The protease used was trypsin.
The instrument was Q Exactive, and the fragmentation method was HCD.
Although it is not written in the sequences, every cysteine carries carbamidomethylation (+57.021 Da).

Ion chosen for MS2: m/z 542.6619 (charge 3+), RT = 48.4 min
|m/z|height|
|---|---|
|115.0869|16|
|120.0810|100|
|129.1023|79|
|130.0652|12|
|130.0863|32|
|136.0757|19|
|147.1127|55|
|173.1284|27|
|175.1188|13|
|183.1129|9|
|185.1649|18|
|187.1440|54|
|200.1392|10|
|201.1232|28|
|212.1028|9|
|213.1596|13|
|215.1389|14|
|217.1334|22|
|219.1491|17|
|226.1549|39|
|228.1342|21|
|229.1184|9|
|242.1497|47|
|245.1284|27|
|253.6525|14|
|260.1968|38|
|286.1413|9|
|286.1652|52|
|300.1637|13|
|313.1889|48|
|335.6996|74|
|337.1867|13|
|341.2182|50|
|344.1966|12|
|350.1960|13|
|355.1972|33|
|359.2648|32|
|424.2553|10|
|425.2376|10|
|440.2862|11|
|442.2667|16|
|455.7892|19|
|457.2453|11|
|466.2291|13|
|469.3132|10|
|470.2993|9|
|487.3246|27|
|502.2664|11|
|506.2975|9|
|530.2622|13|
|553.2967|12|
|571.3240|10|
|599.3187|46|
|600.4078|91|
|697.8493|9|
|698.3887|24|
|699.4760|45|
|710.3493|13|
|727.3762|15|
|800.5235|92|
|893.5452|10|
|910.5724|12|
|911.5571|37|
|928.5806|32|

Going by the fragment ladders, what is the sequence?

A neutral mass of 1624.964 Da follows from the precursor at m/z 542.6619 with charge 3+.

The y series is read from the C-terminus and starts from water plus a proton (19.018):
y1 147.1127: +128.0949 = K
y2 260.1968: +113.0841 = L/I
y3 359.2648: +99.0680 = V
y4 487.3246: +128.0598 = Q
y5 600.4078: +113.0832 = L/I
y6 699.4760: +99.0682 = V
y7 800.5235: +101.0475 = T
y8 928.5806: +128.0571 = Q
Last y ion to whole peptide (MH+): 697.39 = a stretch of undetermined residues

b series from the N-terminal end, starting value H+ (1.007):
b2 226.1549: +225.1476 = a gap consistent with K + P
b3 355.1972: +129.0423 = E
b5 599.3187: +244.1215 = a gap consistent with F + P, or L/I + M
b6 698.3887: +99.0700 = V

Result: [225.1476]E[244.1215]VQTVLQVLK, incomplete where a mass is shown. Each L may be isoleucine.

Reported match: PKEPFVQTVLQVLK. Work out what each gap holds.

Gap 225.1476 -> PK (225.148)
Gap 244.1215 -> PF (244.121)
Its calculated mass is 1624.955 Da, and the precursor gives 1624.964.

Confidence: firm
Interpreted peaks:
m/z 147.1127: y(1)
m/z 260.1968: y(2)
m/z 359.2648: y(3)
m/z 487.3246: y(4)
m/z 600.4078: y(5)
m/z 699.4760: y(6)
m/z 800.5235: y(7)
m/z 928.5806: y(8)
m/z 226.1549: b(2)
m/z 355.1972: b(3)
m/z 599.3187: b(5)
m/z 300.1637: b(5)^2
m/z 698.3887: b(6)
m/z 129.1023: y(1)-H2O
m/z 130.0863: y(1)-NH3
m/z 469.3132: y(4)-H2O
m/z 470.2993: y(4)-NH3
m/z 910.5724: y(8)-H2O
m/z 911.5571: y(8)-NH3
m/z 455.7892: y(8)-H2O^2
m/z 337.1867: b(3)-H2O
m/z 571.3240: a(5)
m/z 173.1284: internal-TV-CO
m/z 183.1129: internal-TV-H2O
m/z 185.1649: internal-VL-CO
m/z 200.1392: internal-VQ-CO
m/z 201.1232: internal-TV
m/z 213.1596: internal-VL
m/z 217.1334: internal-PF-CO
m/z 228.1342: internal-VQ
m/z 242.1497: internal-LQ
m/z 245.1284: internal-PF
m/z 341.2182: internal-VLQ
m/z 344.1966: internal-PFV
m/z 440.2862: internal-VLQV
m/z 442.2667: internal-QTVL
m/z 502.2664: internal-KEPF
m/z 120.0810: Imm-F